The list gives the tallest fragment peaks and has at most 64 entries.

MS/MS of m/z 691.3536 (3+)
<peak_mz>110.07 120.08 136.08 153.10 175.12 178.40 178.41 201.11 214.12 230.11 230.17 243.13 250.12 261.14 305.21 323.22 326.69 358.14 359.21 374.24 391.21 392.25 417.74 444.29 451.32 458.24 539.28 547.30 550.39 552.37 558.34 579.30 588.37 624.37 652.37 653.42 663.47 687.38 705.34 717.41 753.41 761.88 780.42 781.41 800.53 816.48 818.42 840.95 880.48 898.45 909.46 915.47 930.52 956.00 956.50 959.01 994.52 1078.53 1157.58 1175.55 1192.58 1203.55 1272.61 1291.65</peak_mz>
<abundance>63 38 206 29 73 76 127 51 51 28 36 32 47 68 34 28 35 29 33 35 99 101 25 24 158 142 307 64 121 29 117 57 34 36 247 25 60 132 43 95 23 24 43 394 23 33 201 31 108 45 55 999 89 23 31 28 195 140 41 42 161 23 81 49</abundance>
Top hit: (+304.21)-SM(+15.99)LEVNYPMENGIVR, probability 0.99
Modified residues: a TMTpro tag on the N-terminus and oxidation on M2; Calculated monoisotopic mass: 2071.0403 Da; Share of listed intensity explained: 71%; Backbone bonds with an ion: 12 of 14; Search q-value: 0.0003; Precursor neutral mass: 2071.039 Da
Fragment assignments: 915.47 y8 | 781.41 b4 | 539.28 b2 | 652.37 b3 | 136.08 imm(Y) | 818.42 y7 | 994.52 b6 | 1192.58 y10 | 458.24 y8++ | 1078.53 y9 | 687.38 y6 | 558.34 y5 | 880.48 b5 | 392.25 b1 | 717.41 b4-CH4SO | 930.52 b6-CH4SO | 175.12 y1 | 214.12 int(VN) | 1291.65 y11 | 898.45 y8-NH3 | 1175.55 y10-NH3 | 1157.58 b7 | 624.37 a3 | 305.21 cleaved tag | 588.37 b3-CH4SO | 816.48 b5-CH4SO | 243.13 int(LE) | 358.14 int(PME) | 444.29 y4 | 753.41 a4

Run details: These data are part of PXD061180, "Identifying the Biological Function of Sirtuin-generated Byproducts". Derived from Homo sapiens. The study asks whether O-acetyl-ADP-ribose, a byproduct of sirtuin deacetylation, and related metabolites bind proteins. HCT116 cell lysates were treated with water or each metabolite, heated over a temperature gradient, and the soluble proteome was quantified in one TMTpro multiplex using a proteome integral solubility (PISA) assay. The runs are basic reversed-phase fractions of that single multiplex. Conditions of this sample: strain: HCT116; material: cell lysate; extract: soluble fraction after 48-58 °C heat gradient; multiplexed treatments: water control, O-acetyl-ADP-ribose, ADP-ribose, nicotinamide, NAD, AMP (1 mM each). enzyme=trypsin. The fragmentation method was HCD, and the measurements were made on Orbitrap Fusion Lumos.